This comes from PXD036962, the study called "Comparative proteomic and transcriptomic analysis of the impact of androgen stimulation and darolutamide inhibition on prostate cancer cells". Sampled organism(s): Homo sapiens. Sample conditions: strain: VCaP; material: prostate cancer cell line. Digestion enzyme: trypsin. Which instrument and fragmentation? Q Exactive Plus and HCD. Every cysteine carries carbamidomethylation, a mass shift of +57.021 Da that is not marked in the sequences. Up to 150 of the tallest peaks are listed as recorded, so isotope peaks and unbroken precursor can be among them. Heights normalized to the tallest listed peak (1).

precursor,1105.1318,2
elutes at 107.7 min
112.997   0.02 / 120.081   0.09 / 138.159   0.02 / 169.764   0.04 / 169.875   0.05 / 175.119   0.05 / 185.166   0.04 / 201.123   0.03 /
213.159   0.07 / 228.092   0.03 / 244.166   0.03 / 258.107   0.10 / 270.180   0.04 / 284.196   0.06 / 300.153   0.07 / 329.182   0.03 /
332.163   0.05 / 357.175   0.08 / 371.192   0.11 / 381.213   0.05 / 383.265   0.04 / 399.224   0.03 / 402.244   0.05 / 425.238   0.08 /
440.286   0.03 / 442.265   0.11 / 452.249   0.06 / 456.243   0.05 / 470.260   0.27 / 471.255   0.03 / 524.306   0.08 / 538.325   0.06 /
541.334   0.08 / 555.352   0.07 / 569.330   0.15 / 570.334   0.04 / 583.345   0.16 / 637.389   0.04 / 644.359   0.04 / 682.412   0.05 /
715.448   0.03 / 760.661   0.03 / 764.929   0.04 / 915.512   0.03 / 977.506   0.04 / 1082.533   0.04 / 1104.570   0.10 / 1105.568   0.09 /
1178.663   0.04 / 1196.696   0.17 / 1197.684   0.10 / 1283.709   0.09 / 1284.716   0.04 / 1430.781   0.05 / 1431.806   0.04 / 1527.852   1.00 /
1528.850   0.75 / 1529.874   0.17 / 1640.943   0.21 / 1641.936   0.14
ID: VLGEAVLPFSPALAEVTLGIGR (0.99)
Formula: C102H169N25O29
Theoretical neutral mass: 2208.2518 Da
Precursor error: -1.2 ppm
Share of listed intensity explained: 70%
Bond coverage: 12 of 21
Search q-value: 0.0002
From protein: Cell cycle checkpoint control protein RAD9A (RAD9A, Q99638)
Residues: 151-172
Organism: Homo sapiens
Order not shown by the fragments: V1-L2, F9-S10, P11-L13, A14-E15, V16-L18, G19-G21
Peak identities: 1527.852 -> y15, 1528.850 -> y15+i, 470.260 -> b5, 1640.943 -> y16, 1196.696 -> y12, 569.330 -> b6, 1641.936 -> y16+i, 371.192 -> int. LGEA, 442.265 -> a5, 258.107 -> int. GEA, 120.081 -> immonium F, 357.175 -> int. GEAV, 541.334 -> a6, 213.159 -> b2, 300.153 -> int. LGE, 452.249 -> b5-H2O, 284.196 -> int. AVL, 682.412 -> b7, 381.213 -> b4-H2O, 175.119 -> y1, 402.244 -> y4, 1430.781 -> y14, 332.163 -> int. PFS, 570.334 -> b6+i, 270.180 -> b3, 185.166 -> a2, 715.448 -> y7, 915.512 -> y9, 201.123 -> int. VT, 399.224 -> b4